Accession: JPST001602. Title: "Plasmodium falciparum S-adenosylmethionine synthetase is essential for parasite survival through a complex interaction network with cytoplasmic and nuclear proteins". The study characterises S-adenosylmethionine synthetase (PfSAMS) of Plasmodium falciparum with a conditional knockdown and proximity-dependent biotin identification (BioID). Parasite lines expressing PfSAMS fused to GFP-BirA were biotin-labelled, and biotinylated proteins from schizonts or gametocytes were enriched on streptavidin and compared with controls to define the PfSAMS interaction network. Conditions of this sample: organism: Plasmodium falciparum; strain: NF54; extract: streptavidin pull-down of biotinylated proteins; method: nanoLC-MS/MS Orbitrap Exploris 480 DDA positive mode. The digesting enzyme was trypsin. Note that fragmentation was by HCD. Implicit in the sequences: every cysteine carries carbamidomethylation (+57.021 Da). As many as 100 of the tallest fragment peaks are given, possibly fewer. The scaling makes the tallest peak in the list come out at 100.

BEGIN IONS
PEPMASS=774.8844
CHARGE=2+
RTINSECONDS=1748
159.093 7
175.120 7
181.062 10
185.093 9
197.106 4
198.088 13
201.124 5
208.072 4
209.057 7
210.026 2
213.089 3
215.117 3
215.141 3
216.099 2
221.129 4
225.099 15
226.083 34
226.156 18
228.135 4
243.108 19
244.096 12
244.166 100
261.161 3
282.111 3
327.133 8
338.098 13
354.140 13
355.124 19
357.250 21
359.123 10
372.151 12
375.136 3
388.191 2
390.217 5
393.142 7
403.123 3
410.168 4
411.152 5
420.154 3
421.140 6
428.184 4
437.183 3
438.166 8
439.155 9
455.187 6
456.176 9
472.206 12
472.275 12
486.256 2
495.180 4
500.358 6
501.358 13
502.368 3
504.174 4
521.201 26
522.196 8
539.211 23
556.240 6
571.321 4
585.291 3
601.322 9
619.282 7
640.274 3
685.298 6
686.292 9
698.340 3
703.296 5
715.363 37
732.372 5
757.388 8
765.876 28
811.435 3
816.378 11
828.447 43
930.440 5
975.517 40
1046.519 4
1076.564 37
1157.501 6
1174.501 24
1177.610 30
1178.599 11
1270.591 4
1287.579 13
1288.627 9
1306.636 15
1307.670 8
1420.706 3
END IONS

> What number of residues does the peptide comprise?
Its length is 13 residues.

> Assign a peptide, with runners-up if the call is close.
1) QNETTFLNEDLPK (confidence 0.99)

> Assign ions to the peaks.
215.117,a2
216.099,internal NE-CO
225.099,b2-H2O
226.083,b2-NH3
226.156,y2-H2O
228.135,internal LN
243.108,b2
244.096,internal NE
244.166,y2
261.161,internal FL
354.140,b3-H2O
355.124,b3-NH3
357.250,y3
359.123,internal NED
372.151,b3
455.187,b4-H2O
456.176,b4-NH3
472.206,internal LNED
472.275,y4
556.240,b5-H2O
601.322,y5
698.340,y6-NH3
715.363,y6
765.876,precursor-H2O^2+
828.447,y7
930.440,b8-H2O
975.517,y8
1076.564,y9
1174.501,b10-H2O
1177.610,y10
1287.579,b11-H2O
1420.706,y12

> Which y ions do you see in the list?
y2, y3, y4, y5, y6, y7, y8, y9, y10 and y12.